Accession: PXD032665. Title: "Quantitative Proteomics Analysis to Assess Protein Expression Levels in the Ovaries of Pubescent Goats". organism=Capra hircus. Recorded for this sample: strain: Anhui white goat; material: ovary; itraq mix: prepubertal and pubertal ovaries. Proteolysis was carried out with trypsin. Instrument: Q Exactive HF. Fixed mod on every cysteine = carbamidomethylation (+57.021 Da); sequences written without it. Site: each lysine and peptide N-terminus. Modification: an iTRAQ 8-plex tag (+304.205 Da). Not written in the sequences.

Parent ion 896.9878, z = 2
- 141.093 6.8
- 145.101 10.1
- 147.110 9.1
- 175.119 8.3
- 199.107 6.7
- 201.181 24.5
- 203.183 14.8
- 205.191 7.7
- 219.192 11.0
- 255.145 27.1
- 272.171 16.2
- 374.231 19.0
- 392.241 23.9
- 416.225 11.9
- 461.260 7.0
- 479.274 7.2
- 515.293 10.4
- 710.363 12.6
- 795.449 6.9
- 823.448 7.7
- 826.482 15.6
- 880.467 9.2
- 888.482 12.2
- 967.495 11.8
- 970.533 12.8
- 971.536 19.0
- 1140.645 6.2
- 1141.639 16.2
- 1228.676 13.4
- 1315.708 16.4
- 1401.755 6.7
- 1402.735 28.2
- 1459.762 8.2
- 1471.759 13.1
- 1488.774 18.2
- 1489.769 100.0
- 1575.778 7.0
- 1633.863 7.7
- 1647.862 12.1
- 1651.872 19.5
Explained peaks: 175.119 is y1 | 255.145 is y2-NH3 | 272.171 is y2 | 392.241 is b1 | 416.225 is y4 | 479.274 is b2 | 515.293 is y5 | 710.363 is b5 | 795.449 is a6 | 823.448 is b6 | 826.482 is y8 | 880.467 is b7 | 888.482 is precursor-NH3++ | 967.495 is b8 | 970.533 is y10 | 1140.645 is y12
Top candidate: SSSSGLGSPTIVGSPR, 0.99
PTMs: only the fixed ones | Theoretical neutral mass: 1791.9633 Da | Error: -1.3 ppm | Intensity explained: 33% | Measured neutral mass: 1791.961 Da | Cleavage: one end was not made by the enzyme